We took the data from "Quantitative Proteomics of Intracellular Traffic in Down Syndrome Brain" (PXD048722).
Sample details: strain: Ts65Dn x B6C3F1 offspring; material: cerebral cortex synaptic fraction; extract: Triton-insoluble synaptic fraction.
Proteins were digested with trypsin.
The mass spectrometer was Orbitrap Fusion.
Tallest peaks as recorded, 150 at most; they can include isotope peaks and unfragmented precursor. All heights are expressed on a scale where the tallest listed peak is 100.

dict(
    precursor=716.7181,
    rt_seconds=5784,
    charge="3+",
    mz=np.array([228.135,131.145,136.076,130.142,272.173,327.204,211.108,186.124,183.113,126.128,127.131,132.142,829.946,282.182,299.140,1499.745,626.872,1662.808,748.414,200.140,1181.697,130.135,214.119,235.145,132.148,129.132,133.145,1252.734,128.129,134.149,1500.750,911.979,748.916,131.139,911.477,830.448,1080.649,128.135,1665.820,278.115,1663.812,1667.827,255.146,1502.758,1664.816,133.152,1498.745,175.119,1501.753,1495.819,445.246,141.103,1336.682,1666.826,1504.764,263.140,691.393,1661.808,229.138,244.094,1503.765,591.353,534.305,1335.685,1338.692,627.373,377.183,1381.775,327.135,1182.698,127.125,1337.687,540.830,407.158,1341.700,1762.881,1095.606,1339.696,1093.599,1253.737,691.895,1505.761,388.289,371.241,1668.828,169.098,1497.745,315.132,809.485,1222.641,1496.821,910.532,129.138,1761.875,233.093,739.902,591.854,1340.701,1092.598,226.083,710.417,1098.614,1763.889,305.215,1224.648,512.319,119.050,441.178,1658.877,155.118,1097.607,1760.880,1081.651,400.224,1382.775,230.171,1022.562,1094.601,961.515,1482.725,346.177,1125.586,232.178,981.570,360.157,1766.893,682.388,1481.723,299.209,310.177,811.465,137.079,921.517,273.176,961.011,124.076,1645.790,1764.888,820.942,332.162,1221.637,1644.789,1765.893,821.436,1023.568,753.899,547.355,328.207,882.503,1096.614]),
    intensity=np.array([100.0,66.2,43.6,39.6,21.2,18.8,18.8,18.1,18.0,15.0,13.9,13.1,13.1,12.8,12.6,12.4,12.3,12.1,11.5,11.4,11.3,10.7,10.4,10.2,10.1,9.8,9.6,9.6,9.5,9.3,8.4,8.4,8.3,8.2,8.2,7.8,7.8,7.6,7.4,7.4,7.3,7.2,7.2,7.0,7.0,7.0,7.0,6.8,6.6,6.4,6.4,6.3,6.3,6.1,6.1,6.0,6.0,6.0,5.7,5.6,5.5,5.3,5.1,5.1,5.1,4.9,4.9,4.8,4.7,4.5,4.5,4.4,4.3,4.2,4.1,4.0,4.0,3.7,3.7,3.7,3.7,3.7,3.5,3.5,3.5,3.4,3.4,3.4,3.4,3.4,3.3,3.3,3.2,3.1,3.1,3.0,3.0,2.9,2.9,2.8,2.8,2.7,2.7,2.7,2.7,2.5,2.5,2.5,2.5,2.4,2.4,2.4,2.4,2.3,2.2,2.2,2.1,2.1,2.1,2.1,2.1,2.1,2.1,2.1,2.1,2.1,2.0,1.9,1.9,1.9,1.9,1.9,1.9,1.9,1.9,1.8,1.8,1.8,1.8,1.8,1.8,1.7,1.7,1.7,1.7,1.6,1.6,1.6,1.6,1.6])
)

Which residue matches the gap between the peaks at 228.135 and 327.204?
The observed gap, 99.069, agrees with the residue mass of valine (V), 99.068.

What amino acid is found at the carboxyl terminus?
It is arginine (R).

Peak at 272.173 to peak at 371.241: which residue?
A residue mass of 99.068, that of valine (V), matches the observed gap of 99.068.

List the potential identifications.
  INVYYNEATGGK[TMTpro]YVPR - 0.99

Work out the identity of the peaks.
- 126.128: tag reporter
- 127.125: tag reporter
- 127.131: tag reporter
- 128.129: tag reporter
- 128.135: tag reporter
- 129.132: tag reporter
- 129.138: tag reporter
- 130.135: tag reporter
- 130.142: tag reporter
- 131.139: tag reporter
- 131.145: tag reporter
- 132.142: tag reporter
- 132.148: tag reporter
- 133.145: tag reporter
- 133.152: tag reporter
- 134.149: tag reporter
- 136.076: imm. Y
- 137.079: imm. Y M+1
- 175.119: y1
- 186.124: y3++
- 200.140: a2
- 211.108: b2-NH3
- 214.119: int(NV)
- 226.083: int(NE-H2O)
- 228.135: b2
- 229.138: b2 M+1
- 235.145: int(VY-CO)
- 244.094: int(NE)
- 255.146: y2-NH3
- 263.140: int(VY)
- 272.173: y2
- 273.176: y2 M+1
- 278.115: int(YN)
- 299.140: int(YY-CO)
- 299.209: a3
- 305.215: whole tag
- 310.177: b3-NH3
- 315.132: int(NEA)
- 327.135: int(YY)
- 327.204: b3
- 328.207: b3 M+1
- 371.241: y3
- 377.183: int(NVY)
- 407.158: int(YNE)
- 441.178: int(YYN)
- 512.319: y6++
- 534.305: y4
- 540.830: y7++
- 547.355: int(GGK[TMTpro])
- 591.353: y8++
- 591.854: y8++ M+1
- 626.872: y9++
- 627.373: y9++ M+1
- 682.388: y10-H2O++
- 691.393: y10++
- 691.895: y10++ M+1
- 710.417: int(GGK[TMTpro]Y)
- 739.902: y11-NH3++
- 748.414: y11++
- 748.916: y11++ M+1
- 820.942: y12-H2O++
- 829.946: y12++
- 830.448: y12++ M+1
- 911.477: y13++
- 911.979: y13++ M+1
- 961.011: y14++
- 961.515: y14++ M+1
- 1080.649: y7
- 1081.651: y7 M+1
- 1181.697: y8
- 1182.698: y8 M+1
- 1252.734: y9
- 1253.737: y9 M+1
- 1381.775: y10
- 1382.775: y10 M+1
- 1495.819: y11
- 1496.821: y11 M+1
- 1658.877: y12
- 1760.880: b13-NH3
- 1761.875: b13-NH3 M+1
- 1762.881: b13-NH3 M+2
- 1763.889: b13-NH3 M+3

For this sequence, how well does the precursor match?
The calculated m/z is 716.7185, so the error is -0.5 ppm.

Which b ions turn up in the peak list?
b2 and b3.

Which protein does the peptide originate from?
Tubulin beta-4B chain (Tubb4b, P68372), residues 47 to 62.